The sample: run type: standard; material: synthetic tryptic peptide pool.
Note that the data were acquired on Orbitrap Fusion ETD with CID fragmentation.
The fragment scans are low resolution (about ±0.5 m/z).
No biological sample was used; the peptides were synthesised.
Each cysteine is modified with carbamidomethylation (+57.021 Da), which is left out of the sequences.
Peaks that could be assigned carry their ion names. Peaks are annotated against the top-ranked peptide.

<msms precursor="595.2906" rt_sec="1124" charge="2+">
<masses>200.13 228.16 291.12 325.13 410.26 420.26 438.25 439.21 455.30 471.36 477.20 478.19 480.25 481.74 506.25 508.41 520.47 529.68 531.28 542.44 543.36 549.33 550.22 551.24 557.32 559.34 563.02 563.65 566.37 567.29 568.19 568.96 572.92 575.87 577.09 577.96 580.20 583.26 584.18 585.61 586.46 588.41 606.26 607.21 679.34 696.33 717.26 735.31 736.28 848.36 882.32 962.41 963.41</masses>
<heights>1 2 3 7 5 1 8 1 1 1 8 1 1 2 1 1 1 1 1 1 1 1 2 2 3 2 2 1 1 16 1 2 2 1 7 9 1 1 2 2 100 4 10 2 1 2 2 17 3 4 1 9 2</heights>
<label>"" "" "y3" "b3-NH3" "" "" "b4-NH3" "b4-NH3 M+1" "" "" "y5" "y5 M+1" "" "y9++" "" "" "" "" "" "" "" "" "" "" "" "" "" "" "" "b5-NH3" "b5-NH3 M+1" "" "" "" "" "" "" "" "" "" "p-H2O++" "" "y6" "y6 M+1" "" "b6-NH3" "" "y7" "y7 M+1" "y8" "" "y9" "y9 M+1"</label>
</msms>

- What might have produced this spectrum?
  - QVNLEEGESGK (very high)

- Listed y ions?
  y3, y5, y6, y7, y8 and y9.